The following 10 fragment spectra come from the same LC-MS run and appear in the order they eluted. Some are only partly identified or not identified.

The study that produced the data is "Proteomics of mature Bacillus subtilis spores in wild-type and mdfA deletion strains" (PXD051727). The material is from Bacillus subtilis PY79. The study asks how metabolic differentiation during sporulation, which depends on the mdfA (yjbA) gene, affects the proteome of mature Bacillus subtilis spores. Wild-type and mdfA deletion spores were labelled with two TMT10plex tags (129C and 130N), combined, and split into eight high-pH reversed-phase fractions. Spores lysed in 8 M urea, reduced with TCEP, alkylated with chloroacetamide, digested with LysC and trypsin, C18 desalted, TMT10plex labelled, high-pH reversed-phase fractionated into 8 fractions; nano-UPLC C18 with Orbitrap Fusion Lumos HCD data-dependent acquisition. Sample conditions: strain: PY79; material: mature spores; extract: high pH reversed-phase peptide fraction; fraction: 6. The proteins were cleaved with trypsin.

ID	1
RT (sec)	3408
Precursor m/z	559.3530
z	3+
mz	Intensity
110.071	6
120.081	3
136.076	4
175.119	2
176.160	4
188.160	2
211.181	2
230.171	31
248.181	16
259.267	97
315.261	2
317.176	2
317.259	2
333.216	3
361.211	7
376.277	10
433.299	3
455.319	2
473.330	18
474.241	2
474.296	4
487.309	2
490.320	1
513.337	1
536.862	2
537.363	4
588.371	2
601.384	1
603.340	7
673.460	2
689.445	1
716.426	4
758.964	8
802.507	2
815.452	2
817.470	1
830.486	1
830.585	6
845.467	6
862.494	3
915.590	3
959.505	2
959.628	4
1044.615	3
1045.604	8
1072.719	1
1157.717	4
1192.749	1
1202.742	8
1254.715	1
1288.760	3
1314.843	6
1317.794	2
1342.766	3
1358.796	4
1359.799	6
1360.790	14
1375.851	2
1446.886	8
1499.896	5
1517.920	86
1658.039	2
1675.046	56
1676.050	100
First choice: [+229.1629]-MIEIEK[+229.1629]PK[+229.1629] isolated at M+1 (high)
Modified residues: a TMT 6/10/11-plex tag on the N-terminus, a TMT 6/10/11-plex tag on K6 and a TMT 6/10/11-plex tag on K8 | Backbone bonds with an ion: 7 of 7
Labelled peaks: 376.277 y1, 473.330 y2, 830.585 y3, 959.628 y4, 1072.719 y5, 536.862 y5²⁺, 601.384 y6²⁺, 1314.843 y7, 361.211 b1, 474.296 b2, 603.340 b3, 716.426 b4, 845.467 b5, 455.319 y2-H2O, 333.216 a1, 817.470 a5, 1675.046 p, 230.171 intact tag, 537.363 y5²⁺ isotope, 1676.050 p isotope

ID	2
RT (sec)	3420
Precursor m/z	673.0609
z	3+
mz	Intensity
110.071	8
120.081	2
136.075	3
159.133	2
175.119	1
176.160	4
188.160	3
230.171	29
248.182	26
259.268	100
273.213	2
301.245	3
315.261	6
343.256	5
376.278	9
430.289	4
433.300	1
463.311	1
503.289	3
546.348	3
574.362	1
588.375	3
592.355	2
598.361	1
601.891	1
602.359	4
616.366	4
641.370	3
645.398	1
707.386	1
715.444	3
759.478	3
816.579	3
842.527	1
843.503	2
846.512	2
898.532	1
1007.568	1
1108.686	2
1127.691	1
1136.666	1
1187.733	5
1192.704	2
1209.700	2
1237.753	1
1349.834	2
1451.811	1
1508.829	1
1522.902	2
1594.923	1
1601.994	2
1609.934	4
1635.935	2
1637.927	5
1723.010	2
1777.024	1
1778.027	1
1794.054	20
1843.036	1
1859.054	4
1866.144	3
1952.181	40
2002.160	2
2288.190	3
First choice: [+229.1629]-IC[+57.0215]VIQYEM[+15.9949]K[+229.1629]K[+229.1629] isolated at M+2 (moderate)
Labelled peaks: 376.278 y1, 343.256 b1, 503.289 b2, 602.359 b3, 715.444 b4, 843.503 b5, 816.579 y3-CH4SO, 1108.686 y5-CH4SO, 1349.834 y7-CH4SO, 315.261 a1, 574.362 a3, 136.075 imm Y, 230.171 intact tag

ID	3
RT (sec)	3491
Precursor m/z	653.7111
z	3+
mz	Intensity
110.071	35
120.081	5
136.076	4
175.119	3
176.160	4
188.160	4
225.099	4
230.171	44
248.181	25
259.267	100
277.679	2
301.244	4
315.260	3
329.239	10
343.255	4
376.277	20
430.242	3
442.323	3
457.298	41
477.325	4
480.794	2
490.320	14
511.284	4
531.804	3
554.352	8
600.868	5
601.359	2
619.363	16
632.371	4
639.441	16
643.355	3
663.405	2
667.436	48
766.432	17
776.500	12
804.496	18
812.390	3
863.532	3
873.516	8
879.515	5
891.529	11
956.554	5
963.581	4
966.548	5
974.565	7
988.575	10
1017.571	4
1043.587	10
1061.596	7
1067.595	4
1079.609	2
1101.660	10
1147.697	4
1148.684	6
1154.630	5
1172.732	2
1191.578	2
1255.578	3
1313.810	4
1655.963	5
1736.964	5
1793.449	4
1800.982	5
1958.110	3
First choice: [+229.1629]-VQPLHSTSLFENK[+229.1629] isolated at M+1 (very high)
Modified residues: a TMT 6/10/11-plex tag on the N-terminus and a TMT 6/10/11-plex tag on K13 | Backbone bonds with an ion: 12 of 12
Labelled peaks: 376.277 y1, 490.320 y2, 619.363 y3, 766.432 y4, 879.515 y5, 966.548 y6, 1067.595 y7, 1154.630 y8, 329.239 b1, 457.298 b2, 554.352 b3, 667.436 b4, 804.496 b5, 891.529 b6, 1079.609 b8, 873.516 b6-H2O, 974.565 b7-H2O, 1061.596 b8-H2O, 301.244 a1, 639.441 a4, 776.500 a5, 863.532 a6, 1958.110 p, 225.099 internal HS, 110.071 imm H, 120.081 imm F, 230.171 intact tag

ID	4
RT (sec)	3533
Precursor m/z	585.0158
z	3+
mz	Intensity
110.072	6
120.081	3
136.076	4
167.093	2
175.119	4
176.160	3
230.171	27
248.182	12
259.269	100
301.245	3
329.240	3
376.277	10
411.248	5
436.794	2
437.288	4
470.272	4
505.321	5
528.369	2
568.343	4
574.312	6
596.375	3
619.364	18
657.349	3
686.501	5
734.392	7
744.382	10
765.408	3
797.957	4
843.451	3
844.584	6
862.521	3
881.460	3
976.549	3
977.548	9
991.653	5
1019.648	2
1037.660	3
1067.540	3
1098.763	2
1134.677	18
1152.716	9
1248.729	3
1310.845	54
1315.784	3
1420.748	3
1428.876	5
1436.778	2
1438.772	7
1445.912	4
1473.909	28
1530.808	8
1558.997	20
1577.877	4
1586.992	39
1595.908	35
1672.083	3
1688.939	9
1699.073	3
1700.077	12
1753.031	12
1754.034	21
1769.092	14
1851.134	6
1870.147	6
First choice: [+229.1629]-VK[+229.1629]WFN[+0.9840]NEK[+229.1629] (high)
Modified residues: a TMT 6/10/11-plex tag on the N-terminus, a TMT 6/10/11-plex tag on K2, deamidation on N5 and a TMT 6/10/11-plex tag on K8 | Backbone bonds with an ion: 7 of 7
Labelled peaks: 376.277 y1, 505.321 y2, 619.364 y3, 734.392 y4, 881.460 y5, 1067.540 y6, 329.240 b1, 686.501 b2, 436.794 b3²⁺, 1019.648 b4, 1134.677 b5, 1248.729 b6, 301.245 a1, 844.584 a3, 991.653 a4, 1753.031 p, 120.081 imm F, 230.171 intact tag, 1754.034 p isotope

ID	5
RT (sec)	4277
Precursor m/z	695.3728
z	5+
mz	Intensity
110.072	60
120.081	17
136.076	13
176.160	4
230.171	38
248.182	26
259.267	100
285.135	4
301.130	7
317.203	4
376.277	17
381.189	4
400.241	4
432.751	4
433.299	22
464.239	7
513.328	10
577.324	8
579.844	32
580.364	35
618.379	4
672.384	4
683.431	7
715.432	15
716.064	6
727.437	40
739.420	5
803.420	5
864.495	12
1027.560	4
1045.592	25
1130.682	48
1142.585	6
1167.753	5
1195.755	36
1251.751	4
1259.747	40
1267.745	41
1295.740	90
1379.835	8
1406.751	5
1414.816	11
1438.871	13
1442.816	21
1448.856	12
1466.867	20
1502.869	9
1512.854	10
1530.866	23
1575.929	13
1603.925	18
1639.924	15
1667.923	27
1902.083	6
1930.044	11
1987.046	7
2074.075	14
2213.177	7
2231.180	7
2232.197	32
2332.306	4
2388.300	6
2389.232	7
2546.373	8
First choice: [+229.1629]-SM[+15.9949]LPEVK[+229.1629]PSSHVYAETVDYHFFGK[+229.1629] isolated at M+1 (very high)
Modified residues: a TMT 6/10/11-plex tag on the N-terminus, oxidation on M2, a TMT 6/10/11-plex tag on K7 and a TMT 6/10/11-plex tag on K24 | Backbone bonds with an ion: 16 of 23
Labelled peaks: 376.277 y1, 433.299 y2, 580.364 y3, 727.437 y4, 864.495 y5, 432.751 y5²⁺, 1027.560 y6, 1142.585 y7, 317.203 b1, 464.239 b2, 577.324 b3, 803.420 b5, 1259.747 b7, 1530.866 b10, 1667.923 b11, 1930.044 b13, 2231.180 b16, 400.241 b2-CH4SO, 513.328 b3-CH4SO, 739.420 b5-CH4SO, 1195.755 b7-CH4SO, 1379.835 b9-CH4SO, 1466.867 b10-CH4SO, 1512.854 b10-H2O, 1603.925 b11-CH4SO, 2213.177 b16-H2O, 1502.869 a10, 1639.924 a11, 683.431 internal PEVK[+229.1629], 110.072 imm H, 120.081 imm F, 136.076 imm Y, 230.171 intact tag, 2232.197 b16 isotope

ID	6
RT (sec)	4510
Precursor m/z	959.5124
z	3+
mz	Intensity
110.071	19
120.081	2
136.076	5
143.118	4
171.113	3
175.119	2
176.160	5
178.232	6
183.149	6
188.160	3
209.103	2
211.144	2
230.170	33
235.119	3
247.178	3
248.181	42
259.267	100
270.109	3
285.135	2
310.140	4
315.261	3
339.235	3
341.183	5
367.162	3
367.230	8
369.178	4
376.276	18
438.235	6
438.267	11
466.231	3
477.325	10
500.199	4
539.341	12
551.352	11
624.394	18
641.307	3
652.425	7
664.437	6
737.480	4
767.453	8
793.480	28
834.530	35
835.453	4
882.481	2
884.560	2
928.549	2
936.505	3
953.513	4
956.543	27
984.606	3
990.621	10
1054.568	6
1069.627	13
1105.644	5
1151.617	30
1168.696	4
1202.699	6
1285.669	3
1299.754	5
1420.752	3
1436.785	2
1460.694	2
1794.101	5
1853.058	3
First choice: [+229.1629]-HAILEYLVNSM[+15.9949]AHPTADDIYK[+229.1629] isolated at M+1 (very high)
Modified residues: a TMT 6/10/11-plex tag on the N-terminus, oxidation on M11 and a TMT 6/10/11-plex tag on K21 | Backbone bonds with an ion: 16 of 20
Labelled peaks: 376.276 y1, 539.341 y2, 652.425 y3, 767.453 y4, 882.481 y5, 953.513 y6, 1054.568 y7, 1151.617 y8, 367.230 b1, 438.267 b2, 551.352 b3, 664.437 b4, 793.480 b5, 956.543 b6, 1069.627 b7, 1168.696 b8, 339.235 a1, 928.549 a6, 500.199 internal PTADD, 110.071 imm H, 136.076 imm Y, 230.170 intact tag

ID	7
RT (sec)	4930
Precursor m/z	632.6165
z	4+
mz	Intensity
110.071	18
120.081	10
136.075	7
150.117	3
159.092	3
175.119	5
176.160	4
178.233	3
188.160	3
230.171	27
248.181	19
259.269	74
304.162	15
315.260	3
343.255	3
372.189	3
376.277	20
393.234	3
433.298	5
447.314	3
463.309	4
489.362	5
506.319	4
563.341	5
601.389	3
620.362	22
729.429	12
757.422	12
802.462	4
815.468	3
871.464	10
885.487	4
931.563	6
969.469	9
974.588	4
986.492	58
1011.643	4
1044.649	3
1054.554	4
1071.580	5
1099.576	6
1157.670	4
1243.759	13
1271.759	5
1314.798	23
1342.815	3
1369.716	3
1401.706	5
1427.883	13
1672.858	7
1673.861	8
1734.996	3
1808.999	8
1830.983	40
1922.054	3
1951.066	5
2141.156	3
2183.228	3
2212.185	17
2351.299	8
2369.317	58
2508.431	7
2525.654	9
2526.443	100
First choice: [+229.1629]-YLGGHNDLLAGLVVVK[+229.1629]DER isolated at M+1 (very high)
Modified residues: a TMT 6/10/11-plex tag on the N-terminus and a TMT 6/10/11-plex tag on K16 | Backbone bonds with an ion: 13 of 18
Labelled peaks: 175.119 y1, 304.162 y2, 974.588 y6, 1243.759 y9, 1314.798 y10, 1427.883 y11, 393.234 b1, 506.319 b2, 563.341 b3, 620.362 b4, 757.422 b5, 871.464 b6, 986.492 b7, 1099.576 b8, 969.469 b7-NH3, 729.429 a5, 1071.580 a8, 2526.443 p, 110.071 imm H, 136.075 imm Y, 230.171 intact tag

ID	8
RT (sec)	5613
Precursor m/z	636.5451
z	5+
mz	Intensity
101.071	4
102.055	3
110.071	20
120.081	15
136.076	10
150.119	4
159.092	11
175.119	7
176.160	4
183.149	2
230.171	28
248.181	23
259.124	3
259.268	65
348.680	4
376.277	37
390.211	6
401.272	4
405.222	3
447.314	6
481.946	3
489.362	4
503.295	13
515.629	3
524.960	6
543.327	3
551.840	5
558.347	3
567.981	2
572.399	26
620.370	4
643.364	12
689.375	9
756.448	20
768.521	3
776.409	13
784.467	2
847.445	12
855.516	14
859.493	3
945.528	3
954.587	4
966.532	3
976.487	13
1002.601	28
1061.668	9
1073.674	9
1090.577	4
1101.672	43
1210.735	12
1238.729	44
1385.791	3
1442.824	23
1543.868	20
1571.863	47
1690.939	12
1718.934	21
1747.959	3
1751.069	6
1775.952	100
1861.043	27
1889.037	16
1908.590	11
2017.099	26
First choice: [+229.1629]-AK[+229.1629]GGTEVHFGEFGIQALEASWITNR isolated at M+2 (very high)
Modified residues: a TMT 6/10/11-plex tag on the N-terminus and a TMT 6/10/11-plex tag on K2 | Backbone bonds with an ion: 17 of 24
Labelled peaks: 175.119 y1, 390.211 y3, 503.295 y4, 689.375 y5, 776.409 y6, 847.445 y7, 976.487 y8, 1002.601 b6, 1101.672 b7, 1238.729 b8, 1385.791 b9, 1442.824 b10, 1571.863 b11, 1718.934 b12, 1775.952 b13, 1889.037 b14, 2017.099 b15, 1073.674 a7, 1210.735 a8, 1543.868 a11, 1690.939 a12, 1747.959 a13, 1861.043 a14, 101.071 imm Q, 102.055 imm E, 110.071 imm H, 120.081 imm F, 159.092 imm W, 230.171 intact tag

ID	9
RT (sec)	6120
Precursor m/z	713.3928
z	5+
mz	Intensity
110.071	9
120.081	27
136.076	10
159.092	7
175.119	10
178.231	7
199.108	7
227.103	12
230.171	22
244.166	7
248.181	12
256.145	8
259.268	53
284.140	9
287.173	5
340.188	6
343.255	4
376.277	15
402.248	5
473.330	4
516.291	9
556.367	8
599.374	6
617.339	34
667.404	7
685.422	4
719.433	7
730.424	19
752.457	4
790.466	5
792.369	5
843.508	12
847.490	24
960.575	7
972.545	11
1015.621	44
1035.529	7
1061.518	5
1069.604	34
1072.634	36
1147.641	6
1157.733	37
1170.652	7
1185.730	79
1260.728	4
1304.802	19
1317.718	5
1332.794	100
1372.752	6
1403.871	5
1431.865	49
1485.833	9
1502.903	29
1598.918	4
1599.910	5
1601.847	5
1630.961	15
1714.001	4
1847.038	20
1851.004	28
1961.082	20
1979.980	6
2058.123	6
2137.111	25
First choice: [+229.1629]-ALK[+229.1629]EDGIFVAQTDNPWFTPELITNVQR isolated at M+2 (very high)
Modified residues: a TMT 6/10/11-plex tag on the N-terminus and a TMT 6/10/11-plex tag on K3 | Backbone bonds with an ion: 20 of 26
Labelled peaks: 175.119 y1, 402.248 y3, 516.291 y4, 617.339 y5, 730.424 y6, 843.508 y7, 972.545 y8, 1069.604 y9, 1170.652 y10, 1317.718 y11, 1015.621 b5, 1072.634 b6, 1185.730 b7, 1332.794 b8, 1431.865 b9, 1502.903 b10, 1630.961 b11, 1847.038 b13, 1961.082 b14, 2058.123 b15, 1714.001 b12-H2O, 1157.733 a7, 1304.802 a8, 1403.871 a9, 199.108 internal TP, 227.103 internal PE, 256.145 internal PW-CO, 284.140 internal PW, 340.188 internal PEL, 120.081 imm F, 159.092 imm W, 230.171 intact tag

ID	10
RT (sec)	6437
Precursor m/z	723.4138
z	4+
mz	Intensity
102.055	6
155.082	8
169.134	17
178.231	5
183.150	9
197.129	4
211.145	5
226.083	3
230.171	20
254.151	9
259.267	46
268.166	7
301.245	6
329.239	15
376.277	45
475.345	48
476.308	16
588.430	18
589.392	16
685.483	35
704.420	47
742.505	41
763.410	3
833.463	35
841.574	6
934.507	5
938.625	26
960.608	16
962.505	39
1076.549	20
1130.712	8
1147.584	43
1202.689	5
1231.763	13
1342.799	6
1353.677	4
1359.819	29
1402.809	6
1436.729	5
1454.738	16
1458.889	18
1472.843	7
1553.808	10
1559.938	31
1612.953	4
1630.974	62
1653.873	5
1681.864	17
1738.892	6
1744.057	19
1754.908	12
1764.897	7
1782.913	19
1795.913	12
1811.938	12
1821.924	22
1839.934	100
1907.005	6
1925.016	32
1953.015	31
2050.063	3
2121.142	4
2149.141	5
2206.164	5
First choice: no peptide assigned